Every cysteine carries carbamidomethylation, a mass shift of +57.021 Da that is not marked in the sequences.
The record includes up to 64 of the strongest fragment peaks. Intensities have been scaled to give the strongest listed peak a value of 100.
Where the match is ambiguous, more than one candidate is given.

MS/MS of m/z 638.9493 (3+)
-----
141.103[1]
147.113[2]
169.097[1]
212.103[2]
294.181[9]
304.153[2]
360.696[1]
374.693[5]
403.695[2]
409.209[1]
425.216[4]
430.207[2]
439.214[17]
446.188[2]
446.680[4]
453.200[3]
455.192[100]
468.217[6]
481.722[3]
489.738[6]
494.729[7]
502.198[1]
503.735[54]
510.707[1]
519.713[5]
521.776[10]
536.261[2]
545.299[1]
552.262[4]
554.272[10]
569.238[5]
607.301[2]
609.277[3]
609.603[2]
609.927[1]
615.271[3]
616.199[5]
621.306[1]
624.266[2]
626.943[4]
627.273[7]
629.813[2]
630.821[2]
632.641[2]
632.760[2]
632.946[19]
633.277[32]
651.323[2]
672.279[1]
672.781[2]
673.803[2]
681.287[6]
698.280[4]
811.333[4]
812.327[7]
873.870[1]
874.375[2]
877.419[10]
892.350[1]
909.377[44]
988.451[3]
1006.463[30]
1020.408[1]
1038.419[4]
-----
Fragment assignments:
y1 147.113
y2 294.181
y3 409.209
y4 569.238
y5 698.280
y6 812.327
y7 909.377
y7++ 455.192
y8 1038.419
y8++ 519.713
y10++ 632.760
y11++ 681.287
y14++ 873.870
y15+++ 615.271
b2 169.097
b5 554.272
b6 651.323
b7++ 374.693
b8 877.419
b8++ 439.214
b9 1006.463
b9++ 503.735
b10++ 552.262
b11++ 609.277
b12++ 673.803
b14++ 811.333
y7-NH3 892.350
y7-H2O++ 446.188
y7-NH3++ 446.680
y8-H2O 1020.408
y8-H2O++ 510.707
y11-H2O++ 672.279
b5-H2O 536.261
b8-H2O++ 430.207
b9-H2O 988.451
b9-H2O++ 494.729
a2 141.103
p-H2O+++ 632.946
p-NH3+++ 633.277
internal-PN 212.103
internal-PPEE 453.200
internal-PNECD 616.199
y11-H2O++ iso1 672.781
y14++ iso1 874.375
Candidate: APFHTPPEEPNECDFK (secure)
Mods: only the fixed ones
Elemental formula: C85H119N21O28S
Calculated monoisotopic mass: 1913.8254 Da
Precursor error: +0.3 ppm
Intensity explained: 87%
Bond coverage: 13 of 15
Observed mass: 1913.826 Da

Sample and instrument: Experimental condition: run type: standard. Precursor fragmentation: HCD. The sample consists of synthetic peptides.